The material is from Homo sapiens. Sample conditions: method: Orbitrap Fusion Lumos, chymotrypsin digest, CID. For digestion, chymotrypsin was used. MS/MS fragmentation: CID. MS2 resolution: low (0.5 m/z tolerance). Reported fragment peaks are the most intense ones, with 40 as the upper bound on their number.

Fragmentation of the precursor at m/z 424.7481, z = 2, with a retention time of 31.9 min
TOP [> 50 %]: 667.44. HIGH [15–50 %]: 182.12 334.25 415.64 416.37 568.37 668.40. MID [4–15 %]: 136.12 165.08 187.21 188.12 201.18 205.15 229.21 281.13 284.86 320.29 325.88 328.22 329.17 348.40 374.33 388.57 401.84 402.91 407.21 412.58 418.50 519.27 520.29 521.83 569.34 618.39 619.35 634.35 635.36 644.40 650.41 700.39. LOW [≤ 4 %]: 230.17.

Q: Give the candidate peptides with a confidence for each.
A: {"TPKIQVY": "confident, 99%"}

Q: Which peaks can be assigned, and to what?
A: 182.12 = y1, 281.13 = y2, 374.33 = y6^2, 568.37 = b5, 667.44 = b6, 334.25 = b6^2, 165.08 = y1-NH3, 415.64 = p-H2O^2, 136.12 = Y immonium, 569.34 = b5+i, 668.40 = b6+i

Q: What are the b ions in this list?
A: b5 and b6.

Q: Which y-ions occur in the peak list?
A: y1, y2 and y6.

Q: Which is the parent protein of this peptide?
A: Beta-2-microglobulin (B2M, P61769), residues 24 to 30.